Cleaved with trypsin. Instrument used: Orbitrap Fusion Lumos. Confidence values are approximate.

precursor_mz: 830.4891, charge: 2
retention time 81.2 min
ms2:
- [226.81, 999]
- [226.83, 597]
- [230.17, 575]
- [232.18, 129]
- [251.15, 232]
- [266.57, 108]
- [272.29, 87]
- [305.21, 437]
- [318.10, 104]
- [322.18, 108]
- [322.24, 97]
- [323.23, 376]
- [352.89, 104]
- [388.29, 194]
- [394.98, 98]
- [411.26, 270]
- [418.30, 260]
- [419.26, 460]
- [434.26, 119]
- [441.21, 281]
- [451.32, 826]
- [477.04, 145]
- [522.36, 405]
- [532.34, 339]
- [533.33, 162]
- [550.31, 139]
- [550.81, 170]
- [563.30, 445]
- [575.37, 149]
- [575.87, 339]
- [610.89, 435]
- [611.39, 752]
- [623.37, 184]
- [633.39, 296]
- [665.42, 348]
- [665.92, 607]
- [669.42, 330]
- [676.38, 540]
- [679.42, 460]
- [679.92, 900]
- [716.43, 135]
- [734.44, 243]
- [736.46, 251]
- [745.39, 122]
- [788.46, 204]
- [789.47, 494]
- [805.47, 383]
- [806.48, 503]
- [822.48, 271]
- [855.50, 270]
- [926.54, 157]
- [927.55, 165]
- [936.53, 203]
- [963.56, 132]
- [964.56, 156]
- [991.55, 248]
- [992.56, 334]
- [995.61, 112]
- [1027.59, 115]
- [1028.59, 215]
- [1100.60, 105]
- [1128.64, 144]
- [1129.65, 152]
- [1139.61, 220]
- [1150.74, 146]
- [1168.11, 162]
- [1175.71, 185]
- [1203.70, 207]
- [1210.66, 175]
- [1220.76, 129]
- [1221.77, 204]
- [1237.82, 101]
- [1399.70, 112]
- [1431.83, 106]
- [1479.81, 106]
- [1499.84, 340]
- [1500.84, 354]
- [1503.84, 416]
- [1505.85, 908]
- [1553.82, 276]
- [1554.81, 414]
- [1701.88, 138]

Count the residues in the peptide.
It has 9 residues.

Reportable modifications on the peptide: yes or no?
Yes. Present: a TMTpro tag on the N-terminus and a TMTpro tag on K9.

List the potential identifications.
[+304.2071]-NLTTAWFAK[+304.2071]
Confidence in the match: confident
Next best: none in contention

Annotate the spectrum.
451.32 y1, 522.36 y2, 669.42 y3, 855.50 y4, 926.54 y5, 1027.59 y6, 1128.64 y7, 419.26 b1, 532.34 b2, 633.39 b3, 734.44 b4, 805.47 b5, 991.55 b6, 716.43 b4-H2O, 963.56 a6, 305.21 intact tag, 964.56 a6 13C, 1129.65 y7 13C

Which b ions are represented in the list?
b1, b2, b3, b4, b5 and b6.